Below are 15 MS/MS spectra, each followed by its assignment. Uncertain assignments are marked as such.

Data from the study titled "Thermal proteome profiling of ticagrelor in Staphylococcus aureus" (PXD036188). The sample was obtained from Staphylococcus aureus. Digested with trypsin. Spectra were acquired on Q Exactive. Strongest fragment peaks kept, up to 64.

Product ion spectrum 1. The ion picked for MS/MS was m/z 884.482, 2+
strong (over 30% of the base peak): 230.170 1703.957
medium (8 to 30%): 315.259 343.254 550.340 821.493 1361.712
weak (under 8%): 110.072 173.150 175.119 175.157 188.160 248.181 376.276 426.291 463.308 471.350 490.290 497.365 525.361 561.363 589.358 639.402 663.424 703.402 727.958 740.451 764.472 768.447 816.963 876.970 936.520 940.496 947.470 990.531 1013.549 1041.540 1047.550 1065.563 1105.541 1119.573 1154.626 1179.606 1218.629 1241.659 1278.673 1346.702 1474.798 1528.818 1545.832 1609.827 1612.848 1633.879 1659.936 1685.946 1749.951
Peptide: [TMT6plex]-LM[Oxidation]VNEDGTLSSK[TMT6plex]
Assignment confidence: 99%
Could also be: none
Ions assigned: whole tag at 230.170 | y6 at 821.493 | b1 at 343.254 | a1 at 315.259 | y3 at 550.340 | y11-CH4SO at 1361.712 | b2-CH4SO at 426.291 | y9 at 1179.606 | y1 at 376.276 | y2 at 463.308 | y7 at 936.520 | b2 at 490.290 | y4 at 663.424 | b3-CH4SO at 525.361 | y10 at 1278.673 | b6 at 947.470 | b4-CH4SO at 639.402 | y8 at 1065.563 | b5-CH4SO at 768.447 | b8-CH4SO at 1041.540 | b9-CH4SO at 1154.626 | y5 at 764.472 | b3 at 589.358 | b10-CH4SO at 1241.659 | b4 at 703.402 | a3 at 561.363 | b7-CH4SO at 940.496 | b8 at 1105.541 | y8-H2O at 1047.550 | b9 at 1218.629

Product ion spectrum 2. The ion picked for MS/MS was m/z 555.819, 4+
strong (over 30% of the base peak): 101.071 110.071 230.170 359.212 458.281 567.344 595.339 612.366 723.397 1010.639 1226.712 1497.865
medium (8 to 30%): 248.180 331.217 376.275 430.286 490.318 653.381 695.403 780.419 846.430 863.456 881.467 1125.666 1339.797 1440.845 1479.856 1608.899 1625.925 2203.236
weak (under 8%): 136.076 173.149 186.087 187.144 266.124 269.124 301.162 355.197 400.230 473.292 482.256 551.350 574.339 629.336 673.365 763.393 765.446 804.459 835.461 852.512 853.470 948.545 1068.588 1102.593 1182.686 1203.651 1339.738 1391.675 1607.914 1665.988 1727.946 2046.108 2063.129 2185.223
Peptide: [TMT6plex]-EVHQGTITDK[TMT6plex]YNK[TMT6plex]
Assignment confidence: 99%
Could also be: none
Ions assigned: b2 at 458.281 | b3 at 595.339 | Imm-H at 110.071 | y6 at 1226.712 | a3 at 567.344 | b1 at 359.212 | y4 at 1010.639 | y9 at 1497.865 | whole tag at 230.170 | Imm-Q at 101.071 | b4 at 723.397 | b6-H2O at 863.456 | y7 at 1339.797 | b5 at 780.419 | y5 at 1125.666 | a2 at 430.286 | y8 at 1440.845 | y3 at 653.381 | y2 at 490.318 | y1 at 376.275 | y10-NH3 at 1608.899 | b6 at 881.467 | a4 at 695.403 | y10 at 1625.925 | y9-H2O at 1479.856 | a1 at 331.217 | b5-NH3 at 763.393 | Imm-Y at 136.076 | y10-H2O at 1607.914 | int QG at 186.087 | y2-NH3 at 473.292 | a6 at 853.470 | int TDK[TMT6plex] at 574.339 | y10-H2O++ at 804.459 | int HQ at 266.124

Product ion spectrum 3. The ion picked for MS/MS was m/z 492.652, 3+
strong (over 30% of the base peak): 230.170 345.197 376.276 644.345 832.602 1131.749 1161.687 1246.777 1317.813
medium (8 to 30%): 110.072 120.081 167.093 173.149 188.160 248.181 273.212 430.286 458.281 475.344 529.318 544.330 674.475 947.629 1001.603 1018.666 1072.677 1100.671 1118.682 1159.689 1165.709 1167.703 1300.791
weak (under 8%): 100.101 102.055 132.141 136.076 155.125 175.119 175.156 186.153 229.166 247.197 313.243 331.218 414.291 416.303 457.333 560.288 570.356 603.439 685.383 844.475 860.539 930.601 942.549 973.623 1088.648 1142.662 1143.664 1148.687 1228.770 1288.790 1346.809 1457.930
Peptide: [TMT6plex]-DIADK[TMT6plex]VK[TMT6plex]
Assignment confidence: 99%
Could also be: none
Ions assigned: whole tag at 230.170 | y3 at 832.602 | b4 at 644.345 | b1 at 345.197 | y1 at 376.276 | y6 at 1131.749 | y5 at 1018.666 | y2 at 475.344 | b2 at 458.281 | b3 at 529.318 | b5 at 1001.603 | a2 at 430.286 | b6 at 1100.671 | a6 at 1072.677 | int ADK[TMT6plex] at 544.330 | y4 at 947.629 | y2-H2O at 457.333 | y4-NH3 at 930.601

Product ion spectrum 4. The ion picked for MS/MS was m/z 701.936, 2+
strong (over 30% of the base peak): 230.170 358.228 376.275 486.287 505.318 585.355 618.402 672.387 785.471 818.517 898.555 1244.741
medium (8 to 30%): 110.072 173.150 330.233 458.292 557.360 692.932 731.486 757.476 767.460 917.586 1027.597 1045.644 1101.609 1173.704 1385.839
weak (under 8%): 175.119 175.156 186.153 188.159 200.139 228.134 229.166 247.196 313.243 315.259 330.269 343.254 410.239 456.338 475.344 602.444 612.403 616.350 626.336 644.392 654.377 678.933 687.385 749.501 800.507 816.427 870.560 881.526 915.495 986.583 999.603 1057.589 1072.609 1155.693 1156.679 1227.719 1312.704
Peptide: [TMT6plex]-QQVSLIEK[TMT6plex]
Assignment confidence: 99%
Could also be: none
Ions assigned: whole tag at 230.170 | b2 at 486.287 | y5 at 818.517 | b1 at 358.228 | y1 at 376.275 | y2 at 505.318 | b5 at 785.471 | b4 at 672.387 | b3 at 585.355 | y3 at 618.402 | b6 at 898.555 | y6 at 917.586 | y7 at 1045.644 | a1 at 330.233 | b7 at 1027.597 | y4 at 731.486 | a3 at 557.360 | a2 at 458.292 | b5-H2O at 767.460 | precursor-H2O++ at 692.932 | a5 at 757.476 | b4-H2O at 654.377 | a6 at 870.560 | y5-H2O at 800.507 | a4 at 644.392 | a7 at 999.603 | b6-NH3 at 881.526 | int QV at 228.134 | int QV-CO at 200.139

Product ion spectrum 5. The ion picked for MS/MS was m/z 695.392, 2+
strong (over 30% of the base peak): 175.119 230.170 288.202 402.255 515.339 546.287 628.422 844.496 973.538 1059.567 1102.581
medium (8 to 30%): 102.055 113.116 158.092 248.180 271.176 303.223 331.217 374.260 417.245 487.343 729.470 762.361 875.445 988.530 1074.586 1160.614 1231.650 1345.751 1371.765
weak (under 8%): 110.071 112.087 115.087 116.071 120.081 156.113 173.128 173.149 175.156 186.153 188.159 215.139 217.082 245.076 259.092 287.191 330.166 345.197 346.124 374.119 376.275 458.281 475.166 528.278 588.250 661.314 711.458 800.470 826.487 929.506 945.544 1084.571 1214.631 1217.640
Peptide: [TMT6plex]-TAILTDEEIR
Assignment confidence: 99%
Could also be: none
Ions assigned: y2 at 288.202 | y4 at 546.287 | y1 at 175.119 | b6 at 844.496 | whole tag at 230.170 | b3 at 515.339 | b8 at 1102.581 | b2 at 402.255 | b4 at 628.422 | b7 at 973.538 | y9 at 1059.567 | b1 at 331.217 | y7 at 875.445 | y3 at 417.245 | y8 at 988.530 | Imm-E at 102.055 | a1 at 303.223 | y1-NH3 at 158.092 | y2-NH3 at 271.176 | b5 at 729.470 | y6 at 762.361 | a3 at 487.343 | a8 at 1074.586 | a2 at 374.260 | int DE at 245.076 | y5 at 661.314 | b5-H2O at 711.458 | Imm-R-NH3 at 112.087 | a7 at 945.544 | int TD at 217.082 | b6-H2O at 826.487 | y4-H2O at 528.278 | int EE at 259.092 | int LT at 215.139 | int TDE at 346.124 | int DEE at 374.119 | int TDEE at 475.166 | b8-H2O at 1084.571 | int LTD at 330.166

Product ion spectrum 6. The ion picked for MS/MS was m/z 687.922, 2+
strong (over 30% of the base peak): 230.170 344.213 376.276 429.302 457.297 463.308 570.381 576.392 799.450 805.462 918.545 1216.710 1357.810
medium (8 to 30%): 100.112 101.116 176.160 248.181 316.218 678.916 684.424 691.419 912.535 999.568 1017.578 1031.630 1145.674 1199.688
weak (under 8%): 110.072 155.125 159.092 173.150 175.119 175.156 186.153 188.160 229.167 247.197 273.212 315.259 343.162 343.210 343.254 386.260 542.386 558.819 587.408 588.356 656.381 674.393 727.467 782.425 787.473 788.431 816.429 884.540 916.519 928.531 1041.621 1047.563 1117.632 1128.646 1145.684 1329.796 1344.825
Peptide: [TMT6plex]-NLINDLSK[TMT6plex]
Assignment confidence: 70%
Could also be: anything else 30%
Ions assigned: whole tag at 230.170 | b1 at 344.213 | b5 at 799.450 | y3 at 576.392 | b2 at 457.297 | y5 at 805.462 | y6 at 918.545 | a2 at 429.302 | b3 at 570.381 | y2 at 463.308 | y1 at 376.276 | y4 at 691.419 | b6 at 912.535 | y7 at 1031.630 | b4 at 684.424 | a1 at 316.218 | b7 at 999.568 | precursor-H2O++ at 678.916 | a3 at 542.386 | b5-NH3 at 782.425 | y4-NH3 at 674.393 | y5-NH3 at 788.431 | int IND at 343.162 | a6 at 884.540

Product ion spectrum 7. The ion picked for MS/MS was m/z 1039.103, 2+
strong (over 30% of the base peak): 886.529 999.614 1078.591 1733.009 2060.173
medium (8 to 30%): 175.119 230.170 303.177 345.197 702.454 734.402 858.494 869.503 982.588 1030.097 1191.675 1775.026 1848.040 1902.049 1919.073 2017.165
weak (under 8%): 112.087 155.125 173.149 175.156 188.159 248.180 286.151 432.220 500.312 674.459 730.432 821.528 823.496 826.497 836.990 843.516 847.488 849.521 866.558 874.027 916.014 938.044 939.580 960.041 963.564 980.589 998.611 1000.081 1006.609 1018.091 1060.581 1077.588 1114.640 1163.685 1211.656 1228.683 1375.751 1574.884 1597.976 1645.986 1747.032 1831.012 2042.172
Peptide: [TMT6plex]-DK[TMT6plex]FNDIPK[TMT6plex]EQR
Assignment confidence: 99%
Could also be: none
Ions assigned: y6 at 999.614 | b5 at 1078.591 | y10 at 1733.009 | y5 at 886.529 | whole tag at 230.170 | y2 at 303.177 | precursor-H2O++ at 1030.097 | b9 at 1775.026 | b6 at 1191.675 | y1 at 175.119 | y6-NH3 at 982.588 | int K[TMT6plex]FND at 734.402 | b1 at 345.197 | y10-NH3++ at 858.494 | y5-NH3 at 869.503 | b2 at 702.454 | y9 at 1375.751 | y8 at 1228.683 | b4 at 963.564 | b3 at 849.521 | y7 at 1114.640 | y8-NH3 at 1211.656 | a3 at 821.528 | b8++ at 823.496 | y3 at 432.220 | a2 at 674.459 | a9 at 1747.032 | y6++ at 500.312 | Imm-R-NH3 at 112.087 | b5-H2O at 1060.581 | y2-NH3 at 286.151 | a6 at 1163.685 | b8 at 1645.986

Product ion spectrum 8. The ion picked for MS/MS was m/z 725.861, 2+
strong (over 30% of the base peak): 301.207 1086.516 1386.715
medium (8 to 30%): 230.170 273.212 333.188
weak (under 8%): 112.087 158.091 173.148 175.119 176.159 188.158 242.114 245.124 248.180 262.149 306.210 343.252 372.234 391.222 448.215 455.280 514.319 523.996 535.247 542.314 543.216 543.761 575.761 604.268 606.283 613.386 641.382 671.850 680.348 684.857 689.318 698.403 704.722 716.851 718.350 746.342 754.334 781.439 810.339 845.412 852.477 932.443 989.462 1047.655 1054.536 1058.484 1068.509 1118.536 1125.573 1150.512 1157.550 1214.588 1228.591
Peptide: [TMT6plex]-APGSVGM[Oxidation]ASDASR
Assignment confidence: 99%
Could also be: none
Ions assigned: y12-CH4SO at 1086.516 | b1 at 301.207 | whole tag at 230.170 | y3 at 333.188 | a1 at 273.212 | y1 at 175.119 | a5 at 613.386 | b10-CH4SO at 1054.536 | y12 at 1150.512 | y8-CH4SO at 746.342 | b6 at 698.403 | b4 at 542.314 | b5 at 641.382 | y6 at 606.283 | y2-NH3 at 245.124 | y12-CH4SO++ at 543.761 | y11-CH4SO at 989.462 | y1-NH3 at 158.091 | y5 at 535.247 | b7-CH4SO at 781.439 | y4 at 448.215 | y9-CH4SO at 845.412 | int PGS at 242.114 | y12++ at 575.761 | a4 at 514.319 | Imm-R-NH3 at 112.087 | precursor-H2O++ at 716.851 | b8-CH4SO at 852.477 | b11-CH4SO at 1125.573 | y8 at 810.339 | y2 at 262.149 | y10-CH4SO at 932.443 | b10 at 1118.536 | y7-CH4SO at 689.318 | b3 at 455.280

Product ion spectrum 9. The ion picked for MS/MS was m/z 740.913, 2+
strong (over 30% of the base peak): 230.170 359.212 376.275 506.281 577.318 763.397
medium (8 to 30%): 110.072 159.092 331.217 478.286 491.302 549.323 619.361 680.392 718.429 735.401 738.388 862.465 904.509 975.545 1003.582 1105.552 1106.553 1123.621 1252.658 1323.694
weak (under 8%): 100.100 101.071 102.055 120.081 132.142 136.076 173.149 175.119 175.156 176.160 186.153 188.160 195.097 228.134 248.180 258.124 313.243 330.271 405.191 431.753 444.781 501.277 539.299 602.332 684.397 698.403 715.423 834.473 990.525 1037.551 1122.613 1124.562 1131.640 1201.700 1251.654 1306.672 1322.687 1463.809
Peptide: [TMT6plex]-EFAWVQDK[TMT6plex]
Assignment confidence: 99%
Could also be: none
Ions assigned: whole tag at 230.170 | y1 at 376.275 | b3 at 577.318 | b1 at 359.212 | b2 at 506.281 | b4 at 763.397 | y3 at 619.361 | y4 at 718.429 | a1 at 331.217 | y2 at 491.302 | b5 at 862.465 | y5 at 904.509 | a4 at 735.401 | b7 at 1105.552 | a3 at 549.323 | a2 at 478.286 | y6 at 975.545 | Imm-W at 159.092 | y7 at 1122.613 | y3-NH3 at 602.332 | b6 at 990.525 | Imm-Q at 101.071 | Imm-E at 102.055 | int FAW at 405.191 | Imm-F at 120.081 | a5 at 834.473 | int VQ at 228.134 | int AW at 258.124

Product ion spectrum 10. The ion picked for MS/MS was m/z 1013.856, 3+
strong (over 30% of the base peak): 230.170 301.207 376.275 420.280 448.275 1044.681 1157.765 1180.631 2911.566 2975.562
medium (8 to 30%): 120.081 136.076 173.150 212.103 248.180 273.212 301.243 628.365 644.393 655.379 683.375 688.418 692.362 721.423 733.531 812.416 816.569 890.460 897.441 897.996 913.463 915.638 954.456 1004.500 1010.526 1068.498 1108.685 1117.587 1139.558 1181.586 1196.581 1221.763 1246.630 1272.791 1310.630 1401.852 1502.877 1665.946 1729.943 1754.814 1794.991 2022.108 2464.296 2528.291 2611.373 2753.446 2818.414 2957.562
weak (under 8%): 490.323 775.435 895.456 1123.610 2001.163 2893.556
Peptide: [TMT6plex]-AFPM[Oxidation]FDNIEYTEDIEVM[Oxidation]K[TMT6plex]K[TMT6plex]
Assignment confidence: 99%
Could also be: none
Ions assigned: b2 at 448.275 | whole tag at 230.170 | b1 at 301.207 | y6-CH4SO at 1157.765 | y1 at 376.275 | a2 at 420.280 | y5-CH4SO at 1044.681 | y4-CH4SO at 915.638 | y7-CH4SO at 1272.791 | y3-CH4SO at 816.569 | y9-CH4SO at 1502.877 | b6-CH4SO at 890.460 | a1 at 273.212 | y10-CH4SO at 1665.946 | y6 at 1221.763 | b7-CH4SO at 1004.500 | b9-CH4SO at 1246.630 | Imm-Y at 136.076 | b8 at 1181.586 | b7 at 1068.498 | y13-CH4SO at 2022.108 | b4 at 692.362 | Imm-F at 120.081 | b4-CH4SO at 628.365 | y17-CH4SO at 2528.291 | y2 at 733.531 | b13-CH4SO at 1754.814 | b9 at 1310.630 | b8-CH4SO at 1117.587 | b6 at 954.456 | y10 at 1729.943 | y11-CH4SO at 1794.991 | y5 at 1108.685 | y4++ at 490.323 | y9-NH3++ at 775.435

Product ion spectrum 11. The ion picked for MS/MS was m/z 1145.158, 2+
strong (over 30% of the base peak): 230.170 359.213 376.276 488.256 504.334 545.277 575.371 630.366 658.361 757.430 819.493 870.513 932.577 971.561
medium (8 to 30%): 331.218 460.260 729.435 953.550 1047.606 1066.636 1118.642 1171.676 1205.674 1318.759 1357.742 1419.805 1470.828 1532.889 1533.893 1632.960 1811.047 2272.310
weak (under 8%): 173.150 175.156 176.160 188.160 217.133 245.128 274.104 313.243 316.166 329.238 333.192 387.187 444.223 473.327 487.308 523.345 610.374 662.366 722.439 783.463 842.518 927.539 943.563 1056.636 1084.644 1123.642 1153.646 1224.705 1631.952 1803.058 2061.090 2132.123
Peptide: [TMT6plex]-EEGIVLTISADLPFAQK[TMT6plex]
Assignment confidence: 99%
Could also be: none
Ions assigned: y5 at 819.493 | b4 at 658.361 | b5 at 757.430 | whole tag at 230.170 | y1 at 376.276 | b3 at 545.277 | b6 at 870.513 | y6 at 932.577 | a4 at 630.366 | y2 at 504.334 | y3 at 575.371 | b7 at 971.561 | b1 at 359.213 | b2 at 488.256 | b11 at 1357.742 | y9 at 1205.674 | b7-H2O at 953.550 | b8-H2O at 1066.636 | y11 at 1419.805 | a1 at 331.218 | y7 at 1047.606 | a5 at 729.435 | b9 at 1171.676 | a2 at 460.260 | y10 at 1318.759 | y8 at 1118.642 | b12 at 1470.828 | y12 at 1532.889 | b8 at 1084.644 | y2-NH3 at 487.308 | y4 at 722.439 | int PF at 245.128 | y13 at 1631.952 | a6 at 842.518 | int PFA at 316.166 | int SAD at 274.104 | int PF-CO at 217.133 | int PFAQ at 444.223 | b10-H2O at 1224.705 | a7 at 943.563 | int ISAD at 387.187

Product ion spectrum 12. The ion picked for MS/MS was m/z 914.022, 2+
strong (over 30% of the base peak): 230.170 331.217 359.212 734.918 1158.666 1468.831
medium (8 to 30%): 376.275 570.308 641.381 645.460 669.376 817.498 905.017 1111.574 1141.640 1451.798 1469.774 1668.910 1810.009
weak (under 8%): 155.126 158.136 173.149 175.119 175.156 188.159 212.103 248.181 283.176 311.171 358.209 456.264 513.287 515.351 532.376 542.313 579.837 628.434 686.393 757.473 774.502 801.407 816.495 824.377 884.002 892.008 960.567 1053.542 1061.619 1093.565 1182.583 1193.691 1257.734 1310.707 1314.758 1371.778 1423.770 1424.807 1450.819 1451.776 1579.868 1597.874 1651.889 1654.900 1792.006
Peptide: [TMT6plex]-EPGGVPTGEEIRK[TMT6plex]
Assignment confidence: 99%
Could also be: none
Ions assigned: y12 at 1468.831 | b1 at 359.212 | y12++ at 734.918 | y8 at 1158.666 | whole tag at 230.170 | a1 at 331.217 | b5 at 669.376 | y3 at 645.460 | a5 at 641.381 | b4 at 570.308 | y1 at 376.275 | y12-NH3 at 1451.798 | y8-NH3 at 1141.640 | precursor-H2O++ at 905.017 | y8++ at 579.837 | y4 at 774.502 | b12 at 1451.776 | b10 at 1182.583 | y11 at 1371.778 | y10 at 1314.758 | int PGG at 212.103 | int PGGV at 311.171 | b3 at 513.287 | y9 at 1257.734 | y6 at 960.567 | b9 at 1053.542 | b2 at 456.264 | y12-H2O at 1450.819 | y3-NH3 at 628.434 | y7 at 1061.619 | y2 at 532.376 | y4-NH3 at 757.473 | a4 at 542.313 | y11++ at 686.393 | a12 at 1423.770 | y2-NH3 at 515.351

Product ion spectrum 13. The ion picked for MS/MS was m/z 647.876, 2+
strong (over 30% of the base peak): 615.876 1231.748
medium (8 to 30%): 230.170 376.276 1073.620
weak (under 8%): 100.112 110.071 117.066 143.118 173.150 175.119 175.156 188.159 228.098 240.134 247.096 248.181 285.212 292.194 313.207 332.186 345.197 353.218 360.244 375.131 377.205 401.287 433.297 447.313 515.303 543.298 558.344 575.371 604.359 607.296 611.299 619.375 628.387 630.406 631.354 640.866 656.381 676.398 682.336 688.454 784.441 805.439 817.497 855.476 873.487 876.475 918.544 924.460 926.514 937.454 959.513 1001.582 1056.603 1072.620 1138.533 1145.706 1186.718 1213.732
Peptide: [TMT6plex]-M[Oxidation]TEIQAK[TMT6plex]
Assignment confidence: 90%
Could also be: none
Ions assigned: precursor-CH4SO++ at 615.876 | whole tag at 230.170 | y1 at 376.276 | b3-CH4SO at 543.298 | y5 at 817.497 | y2 at 447.313 | y3 at 575.371 | y4 at 688.454 | b5-CH4SO at 784.441 | b4-CH4SO at 656.381 | y6 at 918.544 | b1 at 377.205 | b6-CH4SO at 855.476 | y3-NH3 at 558.344 | b3 at 607.296

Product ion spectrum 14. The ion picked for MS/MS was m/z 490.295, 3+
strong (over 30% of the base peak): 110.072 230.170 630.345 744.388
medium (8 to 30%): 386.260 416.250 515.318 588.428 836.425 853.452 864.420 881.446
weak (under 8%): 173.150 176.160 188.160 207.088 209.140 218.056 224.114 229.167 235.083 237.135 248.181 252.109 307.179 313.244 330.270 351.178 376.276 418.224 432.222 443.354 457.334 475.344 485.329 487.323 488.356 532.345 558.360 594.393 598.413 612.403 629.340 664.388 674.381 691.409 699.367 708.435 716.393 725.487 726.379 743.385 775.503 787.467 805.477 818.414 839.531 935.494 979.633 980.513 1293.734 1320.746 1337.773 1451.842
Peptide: [TMT6plex]-WVDNHVK[TMT6plex]I
Assignment confidence: 99%
Could also be: none
Ions assigned: Imm-H at 110.072 | b4 at 744.388 | b3 at 630.345 | whole tag at 230.170 | y3 at 588.428 | a5 at 853.452 | b5 at 881.446 | b5-NH3 at 864.420 | b1 at 416.250 | b2 at 515.318 | int NH at 252.109 | a4 at 716.393 | y4 at 725.487 | int VK[TMT6plex] at 457.334 | int HV-CO at 209.140 | a2 at 487.323 | int HV at 237.135 | int NH-CO at 224.114 | b7-NH3 at 1320.746 | b5-H2O++ at 432.222 | b7 at 1337.773 | y5 at 839.531 | int NHVK[TMT6plex] at 708.435 | int HVK[TMT6plex] at 594.393 | b4-H2O at 726.379 | int NHV at 351.178 | b6 at 980.513

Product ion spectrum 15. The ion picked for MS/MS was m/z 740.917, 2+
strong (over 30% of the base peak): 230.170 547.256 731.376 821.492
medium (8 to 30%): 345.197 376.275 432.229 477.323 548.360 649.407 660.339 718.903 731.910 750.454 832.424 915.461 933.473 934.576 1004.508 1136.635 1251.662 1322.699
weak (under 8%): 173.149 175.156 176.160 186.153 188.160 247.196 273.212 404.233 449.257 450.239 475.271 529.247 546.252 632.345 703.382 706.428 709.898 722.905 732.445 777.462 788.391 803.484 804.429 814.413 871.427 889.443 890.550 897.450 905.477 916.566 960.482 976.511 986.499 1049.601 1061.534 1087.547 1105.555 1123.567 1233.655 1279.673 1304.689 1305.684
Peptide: [TMT6plex]-DSDIATTATK[TMT6plex]
Assignment confidence: 99%
Could also be: none
Ions assigned: b3 at 547.256 | whole tag at 230.170 | y6 at 821.492 | b5 at 731.376 | y7 at 934.576 | b4 at 660.339 | y5 at 750.454 | y1 at 376.275 | precursor-H2O++ at 731.910 | b1 at 345.197 | y2 at 477.323 | y4 at 649.407 | y3 at 548.360 | b6 at 832.424 | y9 at 1136.635 | b8 at 1004.508 | b7 at 933.473 | b7-H2O at 915.461 | b2 at 432.229 | b9 at 1105.555 | b6-H2O at 814.413 | b8-H2O at 986.499 | y8 at 1049.601 | a2 at 404.233 | a4 at 632.345 | a5 at 703.382 | b9-H2O at 1087.547 | a6 at 804.429 | a7 at 905.477 | b3-H2O at 529.247 | y7-H2O at 916.566 | y5-H2O at 732.445 | y6-H2O at 803.484 | a8 at 976.511